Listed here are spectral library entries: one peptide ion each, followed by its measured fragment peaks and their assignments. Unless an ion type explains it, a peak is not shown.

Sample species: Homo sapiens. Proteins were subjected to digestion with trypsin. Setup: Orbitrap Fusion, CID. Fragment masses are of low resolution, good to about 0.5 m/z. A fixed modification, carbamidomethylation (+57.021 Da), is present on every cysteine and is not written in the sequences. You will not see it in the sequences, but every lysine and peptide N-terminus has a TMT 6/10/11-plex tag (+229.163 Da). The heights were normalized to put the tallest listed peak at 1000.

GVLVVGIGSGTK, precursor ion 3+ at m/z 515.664
376.30, 41 y1; 377.86, 59 b6^2; 415.84, 44 y7-H2O^2; 434.42, 158 b7^2; 462.91, 202 b8^2; 477.34, 33 y2; 506.45, 106 b9^2; 509.91, 1000 precursor-H2O^3
525.95, 27 b10-H2O^2; 585.50, 69 b11^2; 598.39, 21 b4; 603.39, 63 y4-H2O; 621.39, 26 y4; 660.55, 99 y5-H2O; 678.52, 36 y5; 754.52, 94 b6
Chance of being right: 0.99

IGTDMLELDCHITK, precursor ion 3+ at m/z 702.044
376.26, 334 y1; 444.50, 342 y5^2; 477.25, 1000 y2; 478.22, 203 y2 iso1; 558.52, 222 y7^2; 590.40, 593 y3; 591.46, 205 y3 iso1; 600.51, 173 b9-H2O^2
616.24, 154 b4; 680.42, 124 b10-H2O^2; 696.31, 190 precursor-H2O^3; 744.53, 592 y10^2; 747.35, 137 b5; 757.84, 424 b11^2; 793.56, 120 y11-H2O^2; 802.55, 185 y11^2
814.39, 173 b12^2; 865.42, 205 b13^2; 989.58, 231 b7; 1217.69, 337 b9; 1218.73, 182 b9 iso1; 1377.66, 134 b10; 1378.71, 144 b10 iso1
Chance of being right: 0.99

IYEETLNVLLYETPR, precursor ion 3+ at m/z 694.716
272.10, 107 y2; 373.16, 174 y3; 484.24, 88 y4-H2O; 502.16, 90 y4; 547.08, 282 b7^2; 596.57, 1000 b8^2; 647.30, 145 y5-H2O; 653.18, 835 b9^2
665.18, 579 y5; 688.75, 92 precursor-H2O^3; 709.68, 723 b10^2; 724.75, 160 y12^2; 760.33, 91 y6-H2O; 778.43, 150 y6; 790.87, 201 b11^2; 873.44, 79 y7-H2O
891.52, 195 y7; 892.53, 79 y7 iso1; 905.90, 137 b13^2
Chance of being right: 0.99

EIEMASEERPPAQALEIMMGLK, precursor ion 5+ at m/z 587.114
339.24, 131 y4^2; 376.28, 1000 y1; 377.28, 150 y1 iso1; 489.32, 229 y2; 546.30, 497 y3; 601.28, 126 b3; 638.66, 188 y15^3; 677.40, 160 y4
710.66, 274 y17^3; 732.41, 210 b4; 803.42, 135 b5; 1006.31, 177 b16^2; 1062.79, 89 b17^2
Chance of being right: 0.99